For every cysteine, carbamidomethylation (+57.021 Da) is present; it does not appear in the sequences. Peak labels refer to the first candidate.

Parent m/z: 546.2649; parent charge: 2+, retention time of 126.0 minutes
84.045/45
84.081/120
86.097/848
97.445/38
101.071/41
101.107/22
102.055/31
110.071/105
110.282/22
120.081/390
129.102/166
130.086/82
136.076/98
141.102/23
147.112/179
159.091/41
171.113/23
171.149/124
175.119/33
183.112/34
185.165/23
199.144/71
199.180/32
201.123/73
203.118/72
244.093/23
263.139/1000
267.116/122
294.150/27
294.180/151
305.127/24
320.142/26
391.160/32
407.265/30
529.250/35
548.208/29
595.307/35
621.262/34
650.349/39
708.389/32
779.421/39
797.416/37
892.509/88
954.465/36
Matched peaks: imm L/I 86.10, imm F 120.08, y1+ 147.11, y1-H2O+ 129.10, y2+ 294.18, a2+ 267.12, imm K-NH3 84.08, y1-NH3+ 130.09, imm E-H2O 84.05, y5+ 650.35, y6+ 797.42, b5-CH4SO+ 621.26, FNE internal 391.16, imm E 102.06, y3+ 407.27, NE internal 244.09, imm K 101.11
Possible identities:
1) M(ox)FFNEIFK: firm, 99%
Modifications: oxidation on M1 | Molecular formula: C53H74N10O13S | Calculated monoisotopic mass: 1090.5158 Da | Precursor mass error: -0.5 ppm | Explained intensity: 51% | Bond coverage: 5 of 7 | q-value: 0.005 | Protein match: Karyopherin beta, putative (PBANKA_1238800, A0A509ANR0) | Protein's organism: Plasmodium berghei | Precursor neutral mass: 1090.515 Da

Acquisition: The peptides come from proteins digested with trypsin. Acquisition instrument: Q Exactive Plus.